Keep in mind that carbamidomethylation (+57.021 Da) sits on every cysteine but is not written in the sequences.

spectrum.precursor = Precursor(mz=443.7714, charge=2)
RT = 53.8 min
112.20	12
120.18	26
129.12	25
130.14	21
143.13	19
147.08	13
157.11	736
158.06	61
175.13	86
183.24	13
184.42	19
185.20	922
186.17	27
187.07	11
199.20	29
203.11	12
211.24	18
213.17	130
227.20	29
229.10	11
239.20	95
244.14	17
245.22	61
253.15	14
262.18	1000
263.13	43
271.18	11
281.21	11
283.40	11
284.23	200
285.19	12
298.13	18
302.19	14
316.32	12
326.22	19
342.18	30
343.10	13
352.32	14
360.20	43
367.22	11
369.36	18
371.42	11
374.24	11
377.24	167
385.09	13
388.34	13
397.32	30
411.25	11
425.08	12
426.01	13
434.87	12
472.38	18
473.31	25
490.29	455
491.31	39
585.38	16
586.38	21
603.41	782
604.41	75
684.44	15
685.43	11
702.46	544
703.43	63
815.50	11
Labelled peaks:
y1+: 175.13
y2+: 262.18
y3+: 377.24
y4+: 490.29
y5+: 603.41
y6+: 702.46
b2+: 185.20
b3+: 284.23
b4+: 397.32
y2-NH3+: 245.22
y3-NH3+: 360.20
y4-NH3+: 473.31
y5-NH3+: 586.38
a2+ or y1-H2O+: 157.11
y4+ iso1: 491.31
y5+ iso1: 604.41
y6+ iso1: 703.43
Sequence: ALVLIDSR
Confidence: 99%
Competing matches: n/a
Modified residues: none
Mass error: -0.1 ppm
Share of listed intensity explained: 84%
Bond coverage: 6 of 7
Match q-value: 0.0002
Measured neutral mass: 885.528 Da
Order not shown by the fragments: A1-L2

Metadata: The study covers Rhizobium sp. Leaf68 and Sphingomonas sp. Leaf257. Proteolysis: trypsin. Spectra were recorded on Orbitrap Fusion using HCD fragmentation. Expect fragment mass errors of up to 0.5 m/z.